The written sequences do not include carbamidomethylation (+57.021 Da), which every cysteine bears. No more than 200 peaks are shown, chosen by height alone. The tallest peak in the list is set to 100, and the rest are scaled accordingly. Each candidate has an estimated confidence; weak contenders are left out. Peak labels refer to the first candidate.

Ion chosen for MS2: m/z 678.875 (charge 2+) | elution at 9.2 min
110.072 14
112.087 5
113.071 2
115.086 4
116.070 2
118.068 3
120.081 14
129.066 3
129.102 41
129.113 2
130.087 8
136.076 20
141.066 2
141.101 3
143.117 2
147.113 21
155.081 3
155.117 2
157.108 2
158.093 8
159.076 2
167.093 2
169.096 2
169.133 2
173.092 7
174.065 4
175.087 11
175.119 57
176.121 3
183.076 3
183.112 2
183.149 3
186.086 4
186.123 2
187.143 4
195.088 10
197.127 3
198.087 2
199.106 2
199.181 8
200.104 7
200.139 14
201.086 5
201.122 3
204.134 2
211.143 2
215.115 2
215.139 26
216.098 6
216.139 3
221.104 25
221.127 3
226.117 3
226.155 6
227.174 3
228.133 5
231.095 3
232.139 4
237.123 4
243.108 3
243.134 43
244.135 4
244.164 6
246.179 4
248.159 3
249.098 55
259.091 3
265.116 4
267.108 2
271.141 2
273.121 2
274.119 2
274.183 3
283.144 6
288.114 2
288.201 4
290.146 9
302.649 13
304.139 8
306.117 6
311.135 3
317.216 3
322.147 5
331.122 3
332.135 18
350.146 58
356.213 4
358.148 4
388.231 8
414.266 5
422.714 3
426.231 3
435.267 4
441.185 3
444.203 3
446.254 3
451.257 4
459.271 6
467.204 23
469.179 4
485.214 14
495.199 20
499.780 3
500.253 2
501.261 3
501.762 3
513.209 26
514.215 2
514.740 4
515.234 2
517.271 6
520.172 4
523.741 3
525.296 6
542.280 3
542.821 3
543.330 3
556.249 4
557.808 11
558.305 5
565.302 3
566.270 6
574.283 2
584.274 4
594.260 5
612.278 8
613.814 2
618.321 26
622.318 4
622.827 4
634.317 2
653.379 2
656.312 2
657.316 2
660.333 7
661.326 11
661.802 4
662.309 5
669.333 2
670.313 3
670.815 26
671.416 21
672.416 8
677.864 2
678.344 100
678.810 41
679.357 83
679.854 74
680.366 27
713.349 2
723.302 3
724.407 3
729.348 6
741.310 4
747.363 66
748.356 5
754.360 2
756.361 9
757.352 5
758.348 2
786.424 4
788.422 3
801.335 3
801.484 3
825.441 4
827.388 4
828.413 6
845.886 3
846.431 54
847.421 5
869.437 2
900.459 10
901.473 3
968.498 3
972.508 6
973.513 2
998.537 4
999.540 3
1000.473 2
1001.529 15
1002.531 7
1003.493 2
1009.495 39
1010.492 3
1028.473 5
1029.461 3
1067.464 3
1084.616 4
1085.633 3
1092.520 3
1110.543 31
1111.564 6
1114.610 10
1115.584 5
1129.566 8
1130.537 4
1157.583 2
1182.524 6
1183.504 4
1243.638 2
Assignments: 243.13 -> b2 | 129.10 -> y1-H2O | 215.14 -> a2 | 147.11 -> y1 | 671.42 -> y6 | 1001.53 -> y9 | 557.81 -> y10 2+ | 1114.61 -> y10 | 130.09 -> y1-NH3 | 672.42 -> y6 13C | 1002.53 -> y9 13C | 1111.56 -> b10 | 558.31 -> y10 2+ 13C | 356.21 -> b3 | 622.32 -> y11 2+ | 246.18 -> y2 | 244.14 -> b2 13C | 786.42 -> y7 | 501.76 -> y9 2+ 13C | 317.22 -> y3 | 501.26 -> y9 2+ | 446.25 -> y4 | 1243.64 -> y11 | 613.81 -> y11-NH3 2+
Rank 1: IEITNDPKEAVK (highly likely, 90%)
Modifications: none; Formula: C59H101N15O21; Calculated mass: 1355.7296 Da; Intensity explained: 14%; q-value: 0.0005; Source protein: ornithine carbamoyltransferase (LOC100846818, I1ID02); Location: 270-281; Protein's organism: Brachypodium distachyon; Measured neutral mass: 1355.735 Da

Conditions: organism=Brachypodium distachyon. Experimental condition: material: leaf; health: healthy; extract: co-immunoprecipitation eluate, in-gel trypsin digest. The protease here was trypsin. Spectra were recorded on Q Exactive HF using HCD fragmentation.